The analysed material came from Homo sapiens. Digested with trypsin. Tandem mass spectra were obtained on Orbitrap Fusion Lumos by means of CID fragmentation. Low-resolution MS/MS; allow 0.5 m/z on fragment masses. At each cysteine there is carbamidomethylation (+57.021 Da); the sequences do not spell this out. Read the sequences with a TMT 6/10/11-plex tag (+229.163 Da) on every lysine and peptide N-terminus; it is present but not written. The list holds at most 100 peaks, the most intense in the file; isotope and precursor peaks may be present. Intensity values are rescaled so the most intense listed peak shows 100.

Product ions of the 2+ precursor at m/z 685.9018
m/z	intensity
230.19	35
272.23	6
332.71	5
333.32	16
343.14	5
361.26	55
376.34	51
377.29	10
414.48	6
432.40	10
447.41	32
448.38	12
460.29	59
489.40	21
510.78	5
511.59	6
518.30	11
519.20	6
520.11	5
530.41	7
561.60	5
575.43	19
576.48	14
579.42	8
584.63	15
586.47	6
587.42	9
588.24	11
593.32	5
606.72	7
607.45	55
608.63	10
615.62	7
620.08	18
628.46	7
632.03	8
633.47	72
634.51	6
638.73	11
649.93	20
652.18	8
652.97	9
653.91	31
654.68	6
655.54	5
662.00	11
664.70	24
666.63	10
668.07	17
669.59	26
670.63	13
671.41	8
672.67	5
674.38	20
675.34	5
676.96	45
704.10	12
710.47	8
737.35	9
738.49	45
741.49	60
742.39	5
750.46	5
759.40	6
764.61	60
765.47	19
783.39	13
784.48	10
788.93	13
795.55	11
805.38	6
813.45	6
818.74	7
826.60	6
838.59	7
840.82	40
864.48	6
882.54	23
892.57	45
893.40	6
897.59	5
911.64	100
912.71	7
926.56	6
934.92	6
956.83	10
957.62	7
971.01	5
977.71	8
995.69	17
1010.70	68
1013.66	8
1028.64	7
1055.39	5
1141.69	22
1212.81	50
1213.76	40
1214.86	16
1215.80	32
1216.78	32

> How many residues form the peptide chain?
8 residues long.

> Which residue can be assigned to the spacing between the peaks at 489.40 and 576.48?
The spacing of 87.08 matches serine (S), whose residue mass is 87.03.

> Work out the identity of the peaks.
333.32 a1, 361.26 b1, 376.34 y1, 377.29 y1 13C, 432.40 a2, 460.29 b2, 489.40 y2, 576.48 y3, 579.42 a3, 607.45 b3, 608.63 b3 13C, 633.47 y4, 634.51 y4 13C, 676.96 p-H2O(2+), 710.47 a4, 738.49 b4, 764.61 y5, 765.47 y5 13C, 795.55 b5, 864.48 b6-H2O, 882.54 b6, 911.64 y6, 912.71 y6 13C, 995.69 b7, 1010.70 y7

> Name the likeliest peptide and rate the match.
MVFMGSLK [99%]

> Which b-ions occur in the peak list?
b1, b2, b3, b4, b5, b6 and b7.

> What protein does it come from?
Nardilysin (NRDC, O43847), residues 238 to 245.